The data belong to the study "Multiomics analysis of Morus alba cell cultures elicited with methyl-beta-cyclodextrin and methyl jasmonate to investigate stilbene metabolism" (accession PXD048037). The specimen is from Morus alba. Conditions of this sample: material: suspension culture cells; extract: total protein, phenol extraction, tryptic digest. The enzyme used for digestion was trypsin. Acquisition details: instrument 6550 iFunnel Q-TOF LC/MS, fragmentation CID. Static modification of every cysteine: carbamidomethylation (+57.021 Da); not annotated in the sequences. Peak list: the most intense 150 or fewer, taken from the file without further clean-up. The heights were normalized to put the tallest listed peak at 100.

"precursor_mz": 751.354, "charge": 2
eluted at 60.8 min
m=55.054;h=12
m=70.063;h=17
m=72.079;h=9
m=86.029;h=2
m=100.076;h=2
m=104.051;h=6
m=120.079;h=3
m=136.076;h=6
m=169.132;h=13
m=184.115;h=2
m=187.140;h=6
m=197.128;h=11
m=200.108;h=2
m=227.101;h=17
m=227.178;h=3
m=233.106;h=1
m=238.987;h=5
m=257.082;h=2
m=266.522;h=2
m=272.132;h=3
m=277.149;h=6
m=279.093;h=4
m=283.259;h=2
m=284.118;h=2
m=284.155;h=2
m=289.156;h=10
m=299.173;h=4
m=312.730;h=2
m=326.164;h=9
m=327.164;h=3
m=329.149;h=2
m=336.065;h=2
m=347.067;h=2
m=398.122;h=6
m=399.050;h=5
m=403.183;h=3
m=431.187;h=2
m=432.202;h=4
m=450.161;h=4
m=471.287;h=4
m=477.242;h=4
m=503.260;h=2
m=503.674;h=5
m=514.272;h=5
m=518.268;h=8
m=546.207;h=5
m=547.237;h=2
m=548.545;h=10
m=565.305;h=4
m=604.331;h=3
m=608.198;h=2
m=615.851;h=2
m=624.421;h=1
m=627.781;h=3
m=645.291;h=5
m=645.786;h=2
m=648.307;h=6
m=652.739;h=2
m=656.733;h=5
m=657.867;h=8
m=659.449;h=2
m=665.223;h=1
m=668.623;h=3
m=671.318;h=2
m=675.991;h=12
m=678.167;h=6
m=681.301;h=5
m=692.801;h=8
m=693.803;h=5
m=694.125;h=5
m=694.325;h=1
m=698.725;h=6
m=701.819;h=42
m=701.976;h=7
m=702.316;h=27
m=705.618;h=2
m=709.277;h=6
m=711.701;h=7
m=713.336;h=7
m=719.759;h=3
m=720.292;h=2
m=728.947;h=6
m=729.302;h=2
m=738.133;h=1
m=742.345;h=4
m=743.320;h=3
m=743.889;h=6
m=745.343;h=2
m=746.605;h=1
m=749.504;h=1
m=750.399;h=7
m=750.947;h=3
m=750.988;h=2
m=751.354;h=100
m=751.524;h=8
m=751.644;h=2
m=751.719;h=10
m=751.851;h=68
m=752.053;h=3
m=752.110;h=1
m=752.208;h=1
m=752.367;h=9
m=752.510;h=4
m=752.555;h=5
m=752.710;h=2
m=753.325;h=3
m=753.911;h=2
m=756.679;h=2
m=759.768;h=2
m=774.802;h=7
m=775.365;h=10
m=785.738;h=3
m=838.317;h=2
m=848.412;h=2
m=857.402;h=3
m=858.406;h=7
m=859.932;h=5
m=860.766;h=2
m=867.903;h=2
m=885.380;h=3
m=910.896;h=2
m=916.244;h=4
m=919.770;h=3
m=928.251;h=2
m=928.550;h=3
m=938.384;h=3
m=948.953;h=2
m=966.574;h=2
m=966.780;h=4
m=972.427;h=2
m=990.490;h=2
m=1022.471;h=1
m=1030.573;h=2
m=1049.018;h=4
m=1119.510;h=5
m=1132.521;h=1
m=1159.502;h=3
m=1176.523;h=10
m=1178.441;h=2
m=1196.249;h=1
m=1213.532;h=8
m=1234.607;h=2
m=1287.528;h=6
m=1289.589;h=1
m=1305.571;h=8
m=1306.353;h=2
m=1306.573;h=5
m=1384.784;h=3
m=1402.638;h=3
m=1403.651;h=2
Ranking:
1. VPEGFDYELYNR [0.99]
Modifications: none
Matched intensity: 27%
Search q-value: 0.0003
Precursor neutral mass: 1500.693 Da
Order taken from the database: Y7-E8, L9-Y10, N11-R12
Assigned peaks: 289.156: y(2) +NR; 565.305: y(4) +LY; 857.402: y(6) +YE; 972.427: y(7) +D; 1119.510: y(8) +F; 1176.523: y(9) +G; 1305.571: y(10) +E; 1402.638: y(11) +P; 701.819: y(11)++; 197.128: b(2) +VP; 326.164: b(3) +E; 645.291: b(6) +GFD; 1213.532: b(10); 272.132: y(2)-NH3; 1159.502: y(9)-NH3; 692.801: y(11)-H2O++; 169.132: a(2); 742.345: precursor-H2O++; 431.187: PEGF internal; 709.277: PEGFDY internal; 70.063: Imm-P; 72.079: Imm-V; 120.079: Imm-F; 136.076: Imm-Y; 327.164: b(3) iso1; 702.316: y(11)++ iso1; 1306.573: y(10) iso1; 1403.651: y(11) iso1